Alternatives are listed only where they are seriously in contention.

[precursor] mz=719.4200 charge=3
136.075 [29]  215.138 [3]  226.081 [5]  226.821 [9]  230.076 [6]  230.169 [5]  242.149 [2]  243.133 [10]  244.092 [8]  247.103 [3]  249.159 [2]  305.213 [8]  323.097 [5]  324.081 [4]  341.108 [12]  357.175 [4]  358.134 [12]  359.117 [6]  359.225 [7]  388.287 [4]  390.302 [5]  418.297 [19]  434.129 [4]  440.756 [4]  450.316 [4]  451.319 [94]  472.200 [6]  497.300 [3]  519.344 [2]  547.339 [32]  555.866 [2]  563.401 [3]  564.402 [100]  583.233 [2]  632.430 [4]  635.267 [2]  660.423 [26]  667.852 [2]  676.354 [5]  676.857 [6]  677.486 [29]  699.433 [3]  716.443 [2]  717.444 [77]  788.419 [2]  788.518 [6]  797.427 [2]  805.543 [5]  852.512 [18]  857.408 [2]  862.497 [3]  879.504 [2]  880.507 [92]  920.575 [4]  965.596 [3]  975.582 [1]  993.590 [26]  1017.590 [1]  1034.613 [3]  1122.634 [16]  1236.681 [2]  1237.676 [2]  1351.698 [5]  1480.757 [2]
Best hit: (+304.21)-IEIGYLENDQLLK(+304.21)
Confidence in the match: confident, 99%
PTMs: a TMTpro tag on the N-terminus and a TMTpro tag on K13
Calculated monoisotopic mass: 2155.2386 Da
Matched intensity: 89%
Backbone bonds with an ion: 12 of 12
From protein: ATP-dependent RNA helicase (rhlB, Q6MHS8)
Protein positions: 386-398
Species: Bdellovibrio bacteriovorus
Precursor neutral mass: 2155.238 Da
Labelled peaks:
564.402,y2
451.319,y1
880.507,b5
717.444,b4
547.339,b2
677.486,y3
136.075,immonium Y
993.590,b6
660.423,b3
418.297,b1
852.512,a5
1122.634,b7
341.108,internal END-18
358.134,internal NDQ
243.133,internal EI
244.092,internal EN
305.213,tag ion
230.076,internal ND
359.117,internal END
788.518,y4-17
472.200,internal LEND
226.081,internal EN-18
390.302,a1
805.543,y4
1351.698,b9
357.175,internal LEN
632.430,a3
920.575,y5
862.497,b5-18
1034.613,y6
965.596,a6
699.433,b4-18
215.138,internal EI-28
1237.676,b8 M+1
519.344,a2
242.149,internal QL
1236.681,b8
975.582,b6-18
1017.590,y6-17

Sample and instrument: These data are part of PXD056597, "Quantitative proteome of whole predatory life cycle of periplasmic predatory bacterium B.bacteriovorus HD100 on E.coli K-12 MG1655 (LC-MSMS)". The biological source of the sample is Bdellovibrio bacteriovorus HD100. The sample: strain: HD100 and K-12 MG1655; material: cell pellet; genotype: wild type; medium: Ca/HEPES buffer. The protease here was trypsin. Acquisition instrument: Orbitrap Fusion Lumos.